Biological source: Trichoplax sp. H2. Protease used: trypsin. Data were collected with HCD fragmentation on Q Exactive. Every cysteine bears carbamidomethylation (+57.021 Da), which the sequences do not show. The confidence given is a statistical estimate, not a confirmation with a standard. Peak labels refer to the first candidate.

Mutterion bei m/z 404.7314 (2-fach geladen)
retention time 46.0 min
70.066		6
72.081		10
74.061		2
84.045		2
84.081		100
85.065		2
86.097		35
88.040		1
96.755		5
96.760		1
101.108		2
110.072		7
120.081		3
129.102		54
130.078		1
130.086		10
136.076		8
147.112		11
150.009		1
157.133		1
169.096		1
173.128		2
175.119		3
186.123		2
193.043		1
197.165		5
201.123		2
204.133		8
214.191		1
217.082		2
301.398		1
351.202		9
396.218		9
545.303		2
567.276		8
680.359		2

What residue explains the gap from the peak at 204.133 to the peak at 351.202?
It works out to 147.069, which fits phenylalanine (F) (residue mass 147.068).

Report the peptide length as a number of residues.
7 amino acid residues.

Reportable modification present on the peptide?
Modifications to report: none.

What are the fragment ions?
147.11 (y1); 204.13 (y2); 351.20 (y3); 567.28 (y5); 680.36 (y6); 129.10 (y1-H2O); 130.09 (y1-NH3); 186.12 (y2-H2O); 101.11 (a1); 214.19 (a2); 396.22 (precursor-NH3++); 84.05 (immonium E-H2O); 84.08 (immonium K-NH3); 86.10 (immonium L/I); 120.08 (immonium F)

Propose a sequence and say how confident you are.
KLSEFGK
Conf.: 0.99

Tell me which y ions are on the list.
y1, y2, y3, y5 and y6.

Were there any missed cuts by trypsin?
1 (after K1).